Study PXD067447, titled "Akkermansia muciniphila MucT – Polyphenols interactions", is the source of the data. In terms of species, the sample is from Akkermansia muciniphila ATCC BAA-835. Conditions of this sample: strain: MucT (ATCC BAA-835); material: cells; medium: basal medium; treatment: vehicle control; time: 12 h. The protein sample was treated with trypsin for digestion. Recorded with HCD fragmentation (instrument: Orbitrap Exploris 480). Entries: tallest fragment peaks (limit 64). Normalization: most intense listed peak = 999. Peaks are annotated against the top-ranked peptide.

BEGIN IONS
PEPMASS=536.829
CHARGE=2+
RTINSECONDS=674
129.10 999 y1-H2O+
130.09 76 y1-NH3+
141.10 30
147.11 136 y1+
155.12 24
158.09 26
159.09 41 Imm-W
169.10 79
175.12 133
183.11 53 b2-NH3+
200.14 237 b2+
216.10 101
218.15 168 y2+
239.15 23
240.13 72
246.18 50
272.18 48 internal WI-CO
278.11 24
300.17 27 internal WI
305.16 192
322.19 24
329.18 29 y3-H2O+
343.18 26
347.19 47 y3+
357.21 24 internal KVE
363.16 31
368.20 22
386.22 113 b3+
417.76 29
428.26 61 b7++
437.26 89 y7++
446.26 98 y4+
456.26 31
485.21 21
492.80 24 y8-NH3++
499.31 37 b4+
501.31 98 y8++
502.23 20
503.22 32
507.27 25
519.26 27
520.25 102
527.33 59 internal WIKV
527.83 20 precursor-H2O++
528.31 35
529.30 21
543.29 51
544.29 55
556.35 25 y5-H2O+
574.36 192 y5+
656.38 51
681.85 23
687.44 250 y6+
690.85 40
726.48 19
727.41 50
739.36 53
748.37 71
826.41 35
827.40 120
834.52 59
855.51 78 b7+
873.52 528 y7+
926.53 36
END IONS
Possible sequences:
1. AKWIKVEAK, very strong
Mods: none
Formula: C51H85N13O12
Theoretical neutral mass: 1071.6441 Da
Protein match: Tetratricopeptide TPR_2 repeat protein (Amuc_0025, B2UL83)
Protein positions: 752-760
Protein's organism: Akkermansia muciniphila
Observed mass: 1071.643 Da
Stretches of unproven order: none